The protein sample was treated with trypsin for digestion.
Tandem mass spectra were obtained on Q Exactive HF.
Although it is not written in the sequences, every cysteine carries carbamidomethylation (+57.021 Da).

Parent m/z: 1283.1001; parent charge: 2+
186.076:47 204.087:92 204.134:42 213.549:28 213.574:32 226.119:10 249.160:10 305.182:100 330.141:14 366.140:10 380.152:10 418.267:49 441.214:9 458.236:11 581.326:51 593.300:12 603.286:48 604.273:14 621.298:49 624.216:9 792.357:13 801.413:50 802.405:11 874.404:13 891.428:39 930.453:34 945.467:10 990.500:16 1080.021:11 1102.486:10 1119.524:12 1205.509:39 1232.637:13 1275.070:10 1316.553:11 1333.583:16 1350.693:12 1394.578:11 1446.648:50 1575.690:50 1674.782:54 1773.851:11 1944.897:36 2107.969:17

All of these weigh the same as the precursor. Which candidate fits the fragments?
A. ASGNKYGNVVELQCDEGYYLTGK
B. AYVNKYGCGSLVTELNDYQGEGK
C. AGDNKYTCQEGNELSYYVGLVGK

A: ASGNKYGNVVELQCDEGYYLTGK. The b and y ion matches total 22 for A, 1 for B and 1 for C.

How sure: 99%
Explained peaks: 204.134: y(2) | 305.182: y(3) | 418.267: y(4) | 581.326: y(5) | 801.413: y(7) | 930.453: y(8) | 1205.509: y(10) | 1333.583: y(11) | 1446.648: y(12) | 1575.690: y(13) | 1674.782: y(14) | 1773.851: y(15) | 1944.897: y(17) | 2107.969: y(18) | 330.141: b(4) | 458.236: b(5) | 621.298: b(6) | 792.357: b(8) | 891.428: b(9) | 990.500: b(10) | 1119.524: b(11) | 1232.637: b(12) | 1316.553: y(11)-NH3 | 441.214: b(5)-NH3 | 603.286: b(6)-H2O | 604.273: b(6)-NH3 | 874.404: b(9)-NH3 | 593.300: a(6)